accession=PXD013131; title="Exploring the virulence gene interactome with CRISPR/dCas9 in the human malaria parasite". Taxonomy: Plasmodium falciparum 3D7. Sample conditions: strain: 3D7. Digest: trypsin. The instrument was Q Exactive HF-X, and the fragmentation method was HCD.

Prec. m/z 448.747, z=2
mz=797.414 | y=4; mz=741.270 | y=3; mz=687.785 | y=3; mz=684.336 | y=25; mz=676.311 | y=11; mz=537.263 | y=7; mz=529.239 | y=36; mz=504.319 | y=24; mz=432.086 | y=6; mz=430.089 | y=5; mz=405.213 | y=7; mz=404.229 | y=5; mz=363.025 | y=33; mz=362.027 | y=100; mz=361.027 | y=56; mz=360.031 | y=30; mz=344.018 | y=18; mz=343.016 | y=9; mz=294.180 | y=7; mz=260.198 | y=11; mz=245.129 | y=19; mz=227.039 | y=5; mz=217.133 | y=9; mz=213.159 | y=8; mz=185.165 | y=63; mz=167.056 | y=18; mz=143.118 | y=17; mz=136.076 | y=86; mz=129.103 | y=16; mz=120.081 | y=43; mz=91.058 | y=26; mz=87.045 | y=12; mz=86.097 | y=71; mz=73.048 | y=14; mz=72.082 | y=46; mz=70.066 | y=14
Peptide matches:
#1 VIFDQFK (probable)
Modifications: none | Calculated monoisotopic mass: 895.4804 Da | Bond coverage: 4 of 6 | Protein: Syntaxin-binding protein, putative (PF3D7_0613700, C6KSX9) | Residues: 692-698 | Measured neutral mass: 895.479 Da | Order not fixed by the main ion series: D4-Q5, F6-K7
Assignments:
72.082	imm. V
86.097	imm. L/I
120.081	imm. F
129.103	y1-H2O
185.165	a2
213.159	b2
294.180	y2
404.229	y3-H2O
405.213	y3-NH3
537.263	y4
684.336	y5
797.414	y6